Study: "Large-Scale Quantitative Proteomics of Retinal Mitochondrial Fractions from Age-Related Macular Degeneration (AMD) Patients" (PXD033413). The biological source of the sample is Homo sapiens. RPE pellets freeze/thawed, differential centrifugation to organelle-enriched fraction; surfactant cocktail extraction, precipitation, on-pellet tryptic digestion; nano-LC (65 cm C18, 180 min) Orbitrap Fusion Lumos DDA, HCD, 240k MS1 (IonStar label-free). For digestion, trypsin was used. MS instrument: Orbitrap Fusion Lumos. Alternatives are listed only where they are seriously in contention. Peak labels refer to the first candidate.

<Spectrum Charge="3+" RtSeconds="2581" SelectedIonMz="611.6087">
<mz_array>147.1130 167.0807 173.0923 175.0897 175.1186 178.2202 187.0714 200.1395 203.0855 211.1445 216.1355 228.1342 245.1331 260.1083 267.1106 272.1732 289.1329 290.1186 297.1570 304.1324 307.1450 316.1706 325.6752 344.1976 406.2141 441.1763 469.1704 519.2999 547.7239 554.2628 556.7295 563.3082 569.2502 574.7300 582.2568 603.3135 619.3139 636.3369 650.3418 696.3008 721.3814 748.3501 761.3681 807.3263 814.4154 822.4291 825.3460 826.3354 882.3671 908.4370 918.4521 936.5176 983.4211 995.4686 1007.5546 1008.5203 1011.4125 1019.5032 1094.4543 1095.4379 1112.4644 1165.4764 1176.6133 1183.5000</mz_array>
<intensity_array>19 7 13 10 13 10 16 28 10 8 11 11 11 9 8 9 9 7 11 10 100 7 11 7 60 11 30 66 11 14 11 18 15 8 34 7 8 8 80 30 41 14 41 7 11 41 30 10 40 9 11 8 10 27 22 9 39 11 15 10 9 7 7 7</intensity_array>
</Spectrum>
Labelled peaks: 147.1130 = y1+, 307.1450 = y2+, 406.2141 = y3+, 519.2999 = y4+, 650.3418 = y5+, 325.6752 = y5++, 721.3814 = y6+, 822.4291 = y7+, 469.1704 = b4+, 582.2568 = b5+, 696.3008 = b6+, 825.3460 = b7+, 882.3671 = b8+, 1011.4125 = b9+, 1112.4644 = b10+, 556.7295 = b10++, 1183.5000 = b11+, 289.1329 = y2-H2O+, 290.1186 = y2-NH3+, 807.3263 = b7-H2O+, 1094.4543 = b10-H2O+, 1095.4379 = b10-NH3+, 547.7239 = b10-H2O++, 1165.4764 = b11-H2O+, 441.1763 = a4+, 554.2628 = a5+, 983.4211 = a9+, 173.0923 = int(TA), 175.0897 = int(AM-CO), 187.0714 = int(EG), 200.1395 = int(IN-CO), 203.0855 = int(AM), 228.1342 = int(IN), 245.1331 = int(ML), 260.1083 = int(VC[+57.0215]), 267.1106 = int(EH), 304.1324 = int(TAM), 316.1706 = int(AML)
Sequences that fit:
* S[+27.9949]SEHINEGETAMLVC[+57.0215]K [0.40]
* SS[+27.9949]EHINEGETAMLVC[+57.0215]K [0.40]
* [+27.9949]-SSEHINEGETAMLVC[+57.0215]K [0.10]
Localization is not certain.
Protein: Basigin (BSG, P35613)
Neutral mass: 1831.804 Da